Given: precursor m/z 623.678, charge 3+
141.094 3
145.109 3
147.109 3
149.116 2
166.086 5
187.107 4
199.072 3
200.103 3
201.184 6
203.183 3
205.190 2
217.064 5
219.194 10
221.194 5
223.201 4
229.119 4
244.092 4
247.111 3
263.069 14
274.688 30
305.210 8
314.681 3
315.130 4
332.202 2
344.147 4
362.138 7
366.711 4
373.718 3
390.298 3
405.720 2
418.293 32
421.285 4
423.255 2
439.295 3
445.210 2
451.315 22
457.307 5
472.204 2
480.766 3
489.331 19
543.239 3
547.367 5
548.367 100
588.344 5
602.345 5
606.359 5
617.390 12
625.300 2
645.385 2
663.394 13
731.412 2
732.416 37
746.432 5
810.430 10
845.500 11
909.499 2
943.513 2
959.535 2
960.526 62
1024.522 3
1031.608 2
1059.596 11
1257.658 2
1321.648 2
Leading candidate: [+304.2054]-LAQDLDVM[+15.9949]DPK[+304.2054], high
Modifications: an iTRAQ 8-plex tag on the N-terminus, oxidation on M8 and an iTRAQ 8-plex tag on K11
Chemical formula: C67[13C]14H137N19[15N]2O26S
Theoretical neutral mass: 1868.0175 Da
Explained intensity: 79%
Bond coverage: 10 of 10
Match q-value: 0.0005
Protein match: 26S proteasome non-ATPase regulatory subunit 2 (PTTT1_LOCUS24839, A0A8J9X3V5)
Location: 90-100
Organism: Phaeodactylum tricornutum
Neutral mass: 1868.012 Da
Order not fixed by the main ion series: none
Assigned peaks: 548.367: y2; 960.526: b6; 732.416: b4; 418.293: b1; 274.688: y2 2+; 451.315: y1; 489.331: b2; 263.069: internal M[+15.9949]D; 663.394: y3; 617.390: b3; 1059.596: b7; 845.500: b5; 810.430: y4; 305.210: tag ion; 362.138: internal DVM[+15.9949]; 746.432: y4-CH4SO; 602.345: parent-CH4SO 3+; 315.130: internal AQD; 229.119: internal DL; 244.092: internal QD; 247.111: internal VM[+15.9949]; 1024.522: y6; 373.718: y4-CH4SO 2+; 200.103: internal AQ; 390.298: a1; 645.385: y3-H2O; 332.202: y3 2+; 909.499: y5; 1321.648: b9; 472.204: internal QDLD; 1257.658: b9-CH4SO; 405.720: y4 2+

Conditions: Derived from Phaeodactylum tricornutum. Sample details: material: cells. Digested with trypsin. Tandem mass spectra were obtained on LTQ Orbitrap Velos.